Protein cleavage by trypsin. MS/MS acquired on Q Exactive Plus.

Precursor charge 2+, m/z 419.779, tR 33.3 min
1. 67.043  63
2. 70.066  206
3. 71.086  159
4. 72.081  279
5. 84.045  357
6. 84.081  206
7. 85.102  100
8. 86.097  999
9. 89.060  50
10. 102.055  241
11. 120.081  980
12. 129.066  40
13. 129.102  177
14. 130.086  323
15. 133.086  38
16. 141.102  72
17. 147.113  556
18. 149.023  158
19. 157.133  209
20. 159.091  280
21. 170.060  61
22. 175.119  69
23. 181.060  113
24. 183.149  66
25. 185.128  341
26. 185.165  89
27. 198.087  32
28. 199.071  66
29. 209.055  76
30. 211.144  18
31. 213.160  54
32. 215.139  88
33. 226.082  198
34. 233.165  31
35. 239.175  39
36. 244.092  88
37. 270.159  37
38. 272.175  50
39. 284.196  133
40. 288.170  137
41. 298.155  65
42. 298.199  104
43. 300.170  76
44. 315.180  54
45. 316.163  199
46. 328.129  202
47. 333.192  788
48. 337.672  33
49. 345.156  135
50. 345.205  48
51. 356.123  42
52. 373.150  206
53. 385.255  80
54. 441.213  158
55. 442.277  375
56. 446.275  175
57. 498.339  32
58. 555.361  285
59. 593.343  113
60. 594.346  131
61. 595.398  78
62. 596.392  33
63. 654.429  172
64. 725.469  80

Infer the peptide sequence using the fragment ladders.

Neutral precursor mass: 837.543 Da, from m/z 419.779 at charge 2+.

Start at 19.018 (water plus a proton) and follow the y series from the C-terminus:
y1 175.119: +156.101 = R
y3 385.255: +210.136 = a gap (could be L/I + P, in either order)
y4 442.277: +57.022 = G
y5 555.361: +113.084 = L/I
y6 654.429: +99.068 = V
y7 725.469: +71.040 = A
End of the y ladder to MH+: 113.08 = L/I

The b series is read from the N-terminus and starts from a proton (1.007):
b2 185.128: +184.121 = a gap (could be A + L/I, in either order)
b3 284.196: +99.068 = V

These steps get as far as LAVLG<210.136>R, leaving the gaps open. Read L as L or I.

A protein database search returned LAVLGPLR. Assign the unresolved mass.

210.136: PL, 210.137 by calculation
Calculated mass 837.544 Da; observed 837.543 Da.

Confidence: secure, 99%
Assigned peaks: 86.097 immonium L/I, 442.277 y4, 185.128 b2, 555.361 y5, 72.081 immonium V, 157.133 a2, 70.066 immonium P, 654.429 y6, 284.196 b3, 725.469 y7, 385.255 y3, 175.119 y1